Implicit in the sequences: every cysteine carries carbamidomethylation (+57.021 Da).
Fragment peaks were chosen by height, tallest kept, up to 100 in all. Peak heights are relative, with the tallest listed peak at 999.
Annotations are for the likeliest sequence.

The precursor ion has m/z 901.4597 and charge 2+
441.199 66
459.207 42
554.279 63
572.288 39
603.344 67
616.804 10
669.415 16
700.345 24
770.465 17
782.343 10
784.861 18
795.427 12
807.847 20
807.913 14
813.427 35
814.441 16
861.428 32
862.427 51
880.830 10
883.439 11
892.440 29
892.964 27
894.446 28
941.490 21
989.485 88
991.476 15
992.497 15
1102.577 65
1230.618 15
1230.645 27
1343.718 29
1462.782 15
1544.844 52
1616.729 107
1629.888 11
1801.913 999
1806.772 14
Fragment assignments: 1801.913 [prec] | 989.485 [y8] | 603.344 [y5] | 441.199 [b3-H2O] | 1102.577 [y9] | 554.279 [b4-H2O] | 459.207 [b3] | 572.288 [b4] | 813.427 [b6] | 861.428 [y7] | 1343.718 [y11] | 892.440 [prec-H2O^2] | 1230.645 [y10] | 892.964 [prec-NH3^2] | 700.345 [b5] | 941.490 [b7] | 795.427 [b6-H2O]
First choice: EEK[Lactyl]LQLQEESQLQK
Conf.: 40%
Also possible: none of these - 60%
Precursor neutral mass: 1800.905 Da

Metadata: Sampled organism(s): Mus musculus. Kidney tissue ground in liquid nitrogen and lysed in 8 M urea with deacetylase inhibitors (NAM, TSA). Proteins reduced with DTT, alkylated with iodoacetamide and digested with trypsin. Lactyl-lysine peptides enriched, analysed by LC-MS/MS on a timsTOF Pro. Recorded for this sample: material: kidney. Proteins were subjected to digestion with trypsin. The data come from timsTOF Pro. Note that fragments of known charge are reported as if singly charged.